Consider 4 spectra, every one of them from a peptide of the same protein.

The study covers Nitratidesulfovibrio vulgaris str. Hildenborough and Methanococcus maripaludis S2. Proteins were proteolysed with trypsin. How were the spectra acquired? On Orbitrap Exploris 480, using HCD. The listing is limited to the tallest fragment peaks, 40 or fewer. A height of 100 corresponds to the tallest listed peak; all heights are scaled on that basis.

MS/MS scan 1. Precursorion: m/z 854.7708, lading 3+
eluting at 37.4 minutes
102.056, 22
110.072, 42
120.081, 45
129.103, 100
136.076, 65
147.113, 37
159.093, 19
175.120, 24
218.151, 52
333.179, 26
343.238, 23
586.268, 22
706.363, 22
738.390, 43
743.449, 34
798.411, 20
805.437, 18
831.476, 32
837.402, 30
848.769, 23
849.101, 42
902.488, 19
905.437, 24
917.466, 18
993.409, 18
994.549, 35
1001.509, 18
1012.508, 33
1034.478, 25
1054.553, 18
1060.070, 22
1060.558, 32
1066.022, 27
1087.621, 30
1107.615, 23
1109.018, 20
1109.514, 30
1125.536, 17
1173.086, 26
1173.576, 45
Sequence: ARIDVLYYLLNGHEESAGEVDAK (99%)
What each peak is: y1-H2O = 129.103; imm(Y) = 136.076; y2 = 218.151; prec-NH3+++ = 849.101; imm(H) = 110.072; y1 = 147.113; b8 = 994.549; b7 = 831.476; b19++ = 1066.022; b21++ = 1173.086; y3 = 333.179; y10 = 1034.478; y9 = 905.437; prec-H2O+++ = 848.769; b9 = 1107.615; y11++ = 586.268; imm(E) = 102.056; b18++ = 1001.509

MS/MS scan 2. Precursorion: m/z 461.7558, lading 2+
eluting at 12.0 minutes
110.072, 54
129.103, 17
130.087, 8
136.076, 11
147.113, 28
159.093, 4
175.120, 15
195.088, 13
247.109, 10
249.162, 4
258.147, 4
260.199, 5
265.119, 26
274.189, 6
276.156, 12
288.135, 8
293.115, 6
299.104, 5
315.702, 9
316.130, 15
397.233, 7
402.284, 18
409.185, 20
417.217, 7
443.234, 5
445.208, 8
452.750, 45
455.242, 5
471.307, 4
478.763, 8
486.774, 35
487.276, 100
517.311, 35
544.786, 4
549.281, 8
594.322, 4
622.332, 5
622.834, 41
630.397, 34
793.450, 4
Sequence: EYLDKVR (99%)
What each peak is: prec-H2O++ = 452.750; y4 = 517.311; y5 = 630.397; a2 = 265.119; y3 = 402.284; y1 = 175.120; imm(Y) = 136.076; y5++ = 315.702; y6++ = 397.233; b2 = 293.115; y2 = 274.189

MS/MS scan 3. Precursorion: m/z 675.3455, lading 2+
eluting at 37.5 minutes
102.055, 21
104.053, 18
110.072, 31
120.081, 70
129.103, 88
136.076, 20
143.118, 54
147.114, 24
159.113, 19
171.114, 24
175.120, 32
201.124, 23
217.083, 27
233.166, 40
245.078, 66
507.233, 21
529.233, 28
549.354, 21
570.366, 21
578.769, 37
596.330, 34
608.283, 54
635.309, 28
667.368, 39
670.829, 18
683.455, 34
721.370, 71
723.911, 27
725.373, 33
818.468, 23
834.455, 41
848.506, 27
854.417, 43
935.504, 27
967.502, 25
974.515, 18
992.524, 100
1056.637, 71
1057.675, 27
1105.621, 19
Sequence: DEIGTLLTSMNR (99%)
What each peak is: y9 = 992.524; y6 = 721.370; b2 = 245.078; y5 = 608.283; y7 = 834.455; y1 = 175.120; y8 = 935.504; a2 = 217.083; imm(E) = 102.055; y4 = 507.233; y9-H2O = 974.515; imm(M) = 104.053

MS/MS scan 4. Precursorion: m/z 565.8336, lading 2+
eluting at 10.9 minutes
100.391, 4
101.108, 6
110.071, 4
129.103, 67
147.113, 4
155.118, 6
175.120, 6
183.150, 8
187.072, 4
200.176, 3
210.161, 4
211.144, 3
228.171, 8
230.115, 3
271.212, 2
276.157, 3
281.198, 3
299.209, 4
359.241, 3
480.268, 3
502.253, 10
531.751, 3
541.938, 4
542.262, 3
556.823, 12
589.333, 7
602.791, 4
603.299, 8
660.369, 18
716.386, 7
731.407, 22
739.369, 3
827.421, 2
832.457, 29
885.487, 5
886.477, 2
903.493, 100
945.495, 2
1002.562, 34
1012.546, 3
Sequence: KVATAATELAR (99%)
What each peak is: y9 = 903.493; y10 = 1002.562; y8 = 832.457; y7 = 731.407; y6 = 660.369; prec-H2O++ = 556.823; b2 = 228.171; y5 = 589.333; y1 = 175.120; a1 = 101.108; b3 = 299.209; b2-H2O = 210.161; a2 = 200.176; b2-NH3 = 211.144; y3 = 359.241; b3-H2O = 281.198; a3 = 271.212

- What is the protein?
  Methyl-accepting chemotaxis protein (DVU_1962, Q72AN0, Nitratidesulfovibrio vulgaris).

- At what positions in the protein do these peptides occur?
  ARIDVLYYLLNGHEESAGEVDAK (56-78), EYLDKVR (193-199), DEIGTLLTSMNR (333-344), KVATAATELAR (351-361).

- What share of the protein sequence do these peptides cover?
  Coverage: 53 of 720 residues, 7%.